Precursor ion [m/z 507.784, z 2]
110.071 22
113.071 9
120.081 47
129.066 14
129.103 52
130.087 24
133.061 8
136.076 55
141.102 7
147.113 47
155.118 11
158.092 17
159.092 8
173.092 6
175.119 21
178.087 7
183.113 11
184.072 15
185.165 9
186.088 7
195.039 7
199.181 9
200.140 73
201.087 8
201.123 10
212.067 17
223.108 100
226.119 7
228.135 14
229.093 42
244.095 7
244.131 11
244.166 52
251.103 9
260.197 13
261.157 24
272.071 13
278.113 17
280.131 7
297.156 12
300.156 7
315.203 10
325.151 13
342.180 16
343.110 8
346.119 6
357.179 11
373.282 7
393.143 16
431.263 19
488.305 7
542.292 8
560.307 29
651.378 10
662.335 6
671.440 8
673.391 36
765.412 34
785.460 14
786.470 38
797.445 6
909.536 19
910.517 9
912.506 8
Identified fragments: {"147.113": "y1 +K", "261.157": "y2 +N", "431.263": "y4 +GI", "560.307": "y5 +E", "673.391": "y6 +L", "786.470": "y7 +L", "229.093": "b2 +NN", "342.180": "b3 +L", "129.103": "y1-18", "130.087": "y1-17", "244.131": "y2-17", "542.292": "y5-18", "212.067": "b2-17", "325.151": "b3-17", "300.156": "int(LEG)"}
Best match: NNLLEGINK
Reliability: 99%
Alternatives: none close
Mods: none
Theoretical neutral mass: 1013.5506 Da
Bond coverage: 6 of 8
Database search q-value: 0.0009
Stretches of unproven order: G6-I7

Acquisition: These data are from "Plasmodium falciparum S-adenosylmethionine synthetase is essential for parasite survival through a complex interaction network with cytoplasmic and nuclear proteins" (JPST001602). The peptides come from proteins digested with trypsin. The peptide ions were fragmented by HCD.